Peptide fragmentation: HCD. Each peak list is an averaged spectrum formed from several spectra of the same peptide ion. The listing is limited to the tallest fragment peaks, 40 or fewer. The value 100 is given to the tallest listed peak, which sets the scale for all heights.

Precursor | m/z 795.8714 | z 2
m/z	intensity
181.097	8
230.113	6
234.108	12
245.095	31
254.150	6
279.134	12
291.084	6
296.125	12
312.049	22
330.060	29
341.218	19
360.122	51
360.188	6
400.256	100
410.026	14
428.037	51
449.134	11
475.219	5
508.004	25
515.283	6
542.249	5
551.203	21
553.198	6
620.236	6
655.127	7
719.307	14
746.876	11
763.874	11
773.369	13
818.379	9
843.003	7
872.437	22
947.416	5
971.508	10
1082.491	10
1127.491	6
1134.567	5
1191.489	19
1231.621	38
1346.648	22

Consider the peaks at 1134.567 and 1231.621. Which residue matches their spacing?
The step is 97.054; proline (P) has residue mass 97.053 and matches it.

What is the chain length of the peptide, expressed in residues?
It has 14 residues.

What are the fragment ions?
y4 (400.256) | y5 (515.283) | y7 (773.369) | y8 (872.437) | y9 (971.508) | y10 (1134.567) | y11 (1231.621) | y12 (1346.648) | b2 (245.095) | b3 (360.122) | b5 (620.236) | b6 (719.307) | b7 (818.379) | b8 (947.416) | b10 (1191.489) | b2-CH4SO (181.097) | b3-CH4SO (296.125) | b10-CH4SO (1127.491) | p-CH4SO²⁺ (763.874) | int PGV (254.150) | int PYV (360.188) | int DPYV (475.219)

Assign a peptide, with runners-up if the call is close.
PM(ox)DPYVVEEDPGVK (high, 99%)

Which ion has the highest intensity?
It is y4 at m/z 400.256: the last 4 residues (PGVK), charge 1+.

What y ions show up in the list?
y4, y5, y7, y8, y9, y10, y11 and y12.

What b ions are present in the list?
b2, b3, b5, b6, b7, b8 and b10.